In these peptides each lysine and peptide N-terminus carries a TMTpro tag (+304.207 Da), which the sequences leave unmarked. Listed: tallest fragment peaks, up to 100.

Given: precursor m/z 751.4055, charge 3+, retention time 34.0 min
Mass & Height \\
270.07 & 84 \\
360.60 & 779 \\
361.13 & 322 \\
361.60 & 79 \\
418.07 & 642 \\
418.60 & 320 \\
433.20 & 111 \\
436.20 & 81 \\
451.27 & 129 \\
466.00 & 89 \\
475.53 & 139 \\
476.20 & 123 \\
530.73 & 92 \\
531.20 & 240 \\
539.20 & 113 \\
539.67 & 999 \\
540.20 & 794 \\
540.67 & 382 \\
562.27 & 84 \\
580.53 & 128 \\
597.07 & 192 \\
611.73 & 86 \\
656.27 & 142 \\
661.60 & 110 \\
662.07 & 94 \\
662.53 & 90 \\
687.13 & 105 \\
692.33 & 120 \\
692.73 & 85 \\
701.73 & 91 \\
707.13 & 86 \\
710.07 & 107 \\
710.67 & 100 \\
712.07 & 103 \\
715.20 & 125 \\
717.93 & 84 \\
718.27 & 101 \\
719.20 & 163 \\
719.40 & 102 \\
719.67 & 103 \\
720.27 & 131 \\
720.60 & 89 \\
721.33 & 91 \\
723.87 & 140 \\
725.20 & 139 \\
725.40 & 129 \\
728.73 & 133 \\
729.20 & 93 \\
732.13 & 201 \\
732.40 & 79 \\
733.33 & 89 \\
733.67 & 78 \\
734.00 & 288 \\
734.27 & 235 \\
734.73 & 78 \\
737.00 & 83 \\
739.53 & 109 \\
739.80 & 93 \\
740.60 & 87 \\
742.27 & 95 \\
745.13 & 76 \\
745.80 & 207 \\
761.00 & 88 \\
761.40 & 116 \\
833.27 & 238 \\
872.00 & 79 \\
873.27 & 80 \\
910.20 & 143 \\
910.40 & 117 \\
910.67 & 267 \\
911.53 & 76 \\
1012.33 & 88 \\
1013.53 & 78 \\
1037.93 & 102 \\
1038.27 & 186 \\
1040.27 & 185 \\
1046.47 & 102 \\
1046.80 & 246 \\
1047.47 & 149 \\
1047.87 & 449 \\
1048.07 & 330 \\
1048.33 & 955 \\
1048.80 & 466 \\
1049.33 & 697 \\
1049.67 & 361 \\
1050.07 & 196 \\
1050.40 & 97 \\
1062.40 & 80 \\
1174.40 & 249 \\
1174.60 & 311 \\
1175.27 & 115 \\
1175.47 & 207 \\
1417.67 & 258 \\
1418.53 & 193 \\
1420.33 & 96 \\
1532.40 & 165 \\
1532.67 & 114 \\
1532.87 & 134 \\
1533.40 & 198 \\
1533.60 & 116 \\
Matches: {"QGIETPEDQN[Deamidated]DLRK": "moderate, 65%", "QGIETPEDQ[Deamidated]NDLRK": "very low, 30%"}
The doubt is over which residue is modified.
Protein match: Splicing factor 1 (SF1, Q15637); Residues: 228-241; Neutral mass: 2251.195 Da
Fragment matches, assuming the first:
360.60  y3++
418.07  y4++
433.20  b1 or y1-H2O
451.27  y1
539.67  y6++
597.07  y7++
661.60  y8++
710.07  y9++
715.20  b4-NH3
732.13  b4
761.00  y10++
833.27  b5
910.67  y13++
1174.60  b8
1417.67  b10
1418.53  b10 13C
1532.40  b11

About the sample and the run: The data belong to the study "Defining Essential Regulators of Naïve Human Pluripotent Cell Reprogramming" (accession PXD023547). The sample comes from Homo sapiens. The sample: material: pluripotent stem cell chromatin; extract: anti-PCGF3+5 chromatin immunoprecipitation (RIME). The proteins were cleaved with trypsin. MS instrument: Orbitrap Fusion Lumos | fragmentation: CID. MS2 resolution: low (0.5 m/z tolerance).